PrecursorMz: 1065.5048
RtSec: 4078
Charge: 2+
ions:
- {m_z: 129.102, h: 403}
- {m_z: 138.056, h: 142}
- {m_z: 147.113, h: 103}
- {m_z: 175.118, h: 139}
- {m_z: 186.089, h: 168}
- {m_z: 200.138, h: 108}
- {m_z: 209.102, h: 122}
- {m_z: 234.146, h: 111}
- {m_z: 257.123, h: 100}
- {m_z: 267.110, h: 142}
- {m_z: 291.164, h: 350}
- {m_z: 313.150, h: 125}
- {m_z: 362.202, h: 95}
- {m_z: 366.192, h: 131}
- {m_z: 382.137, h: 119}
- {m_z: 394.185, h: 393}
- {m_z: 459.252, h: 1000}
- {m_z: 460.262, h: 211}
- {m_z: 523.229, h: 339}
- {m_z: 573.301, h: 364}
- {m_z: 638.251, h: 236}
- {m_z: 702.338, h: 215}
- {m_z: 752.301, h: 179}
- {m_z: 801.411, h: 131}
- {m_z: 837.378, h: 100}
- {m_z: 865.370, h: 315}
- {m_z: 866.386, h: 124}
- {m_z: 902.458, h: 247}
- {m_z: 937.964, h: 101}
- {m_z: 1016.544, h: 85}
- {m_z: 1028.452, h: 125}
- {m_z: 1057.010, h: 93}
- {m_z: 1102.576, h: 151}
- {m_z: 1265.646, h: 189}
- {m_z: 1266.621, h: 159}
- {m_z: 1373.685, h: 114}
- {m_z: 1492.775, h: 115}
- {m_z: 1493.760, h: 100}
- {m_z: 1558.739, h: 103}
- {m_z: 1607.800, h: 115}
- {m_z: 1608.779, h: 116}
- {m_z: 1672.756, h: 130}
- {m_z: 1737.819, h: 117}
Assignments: y1-H2O = 129.10, y1 = 147.11, b2 = 186.09, internal AH = 209.10, y2 = 234.15, b3 = 257.12, internal HE = 267.11, y3 = 291.16, internal PAGS = 313.15, y4 = 362.20, internal HED = 382.14, b4 = 394.19, y5 = 459.25, b5 = 523.23, y6 = 573.30, b6 = 638.25, y7 = 702.34, b8 = 752.30, y8 = 801.41, b9 = 865.37, y9 = 902.46, b10 = 1028.45, precursor-NH3 2+ = 1057.01, y11 = 1102.58, y12 = 1265.65, y15 = 1492.78, y16 = 1607.80
ID: NAAHEDGGIYSLTVENPAGSK
Estimated probability: 99%
Chemical formula: C90H140N26O34
Calculated monoisotopic mass: 2129.0025 Da
Error: -3.5 ppm
Matched intensity: 75%
Bond coverage: 17 of 20
Neutral mass: 2128.995 Da
Residues the ladder does not order: N1-A2, S11-L12

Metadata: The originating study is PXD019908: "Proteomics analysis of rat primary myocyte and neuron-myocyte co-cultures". The sample is from Rattus norvegicus. The digestion used trypsin. The peptides were measured on Q Exactive.